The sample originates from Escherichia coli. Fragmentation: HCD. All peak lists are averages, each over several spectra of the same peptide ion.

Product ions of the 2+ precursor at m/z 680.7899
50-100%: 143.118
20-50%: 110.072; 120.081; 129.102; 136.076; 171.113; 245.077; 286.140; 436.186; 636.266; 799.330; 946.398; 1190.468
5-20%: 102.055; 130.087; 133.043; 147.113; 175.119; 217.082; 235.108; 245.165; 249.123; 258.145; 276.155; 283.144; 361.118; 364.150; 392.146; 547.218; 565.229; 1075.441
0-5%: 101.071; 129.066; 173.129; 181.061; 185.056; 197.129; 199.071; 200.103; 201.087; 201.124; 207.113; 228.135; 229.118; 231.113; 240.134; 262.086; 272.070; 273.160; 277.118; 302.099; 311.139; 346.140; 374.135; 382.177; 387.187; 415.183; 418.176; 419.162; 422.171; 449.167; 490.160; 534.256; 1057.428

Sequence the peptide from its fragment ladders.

The neutral mass of the precursor (m/z 680.7899, 2+) is 1359.565 Da.

y-ion series, C-terminus onward, starting at 19.018 (water plus a proton):
y1 147.113: +128.095 = K
y2 276.155: +129.042 = E
y? 436.186: +160.031 = possibly C + G (order not shown)
y? 565.229: +129.043 = E
y? 636.266: +71.037 = A
y? 799.330: +163.064 = Y
y? 946.398: +147.068 = F
y? 1075.441: +129.043 = E
y? 1190.468: +115.027 = D
What is left from the last y ion to MH+: 170.10 = possibly A + V, or G + L/I (order not shown)

Reading the b ions from the N-terminus, with a proton (1.007) as the start:
b2 171.113: +170.106 = possibly A + V, or G + L/I (order not shown)
b3 286.140: +115.027 = D
b4 415.183: +129.043 = E

What the steps support is <gap 170.106>DEFYAE<gap 160.031>EK; they leave the rest open.

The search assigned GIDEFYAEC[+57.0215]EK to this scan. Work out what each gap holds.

- GI: calculated 170.106, observed 170.106
- C[+57.0215]: calculated 160.031, observed 160.031
Its calculated mass is 1359.565 Da, and the precursor gives 1359.565.

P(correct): 0.99
Explained peaks:
102.055: Imm-E
120.081: Imm-F
129.102: y1-H2O
130.087: y1-NH3
133.043: Imm-C(cam)
136.076: Imm-Y
143.118: a2
147.113: y1
171.113: b2
201.087: AE internal
201.124: ID-CO internal
207.113: YA-CO internal
217.082: DE-CO internal
229.118: ID internal
235.108: YA internal
245.077: DE internal
249.123: EF-CO internal
258.145: a3
276.155: y2
277.118: EF internal
283.144: FY-CO internal
286.140: b3
311.139: FY internal
346.140: YAE-H2O internal
361.118: AEC[+57.0215] internal
364.150: YAE internal
374.135: DEF-H2O internal
382.177: FYA internal
387.187: a4
392.146: DEF internal
415.183: b4
418.176: y3-H2O
419.162: y3-NH3
436.186: y3
490.160: AEC[+57.0215]E internal
547.218: y4-H2O
565.229: y4
636.266: y5
799.330: y6
946.398: y7
1057.428: y8-H2O
1075.441: y8
1190.468: y9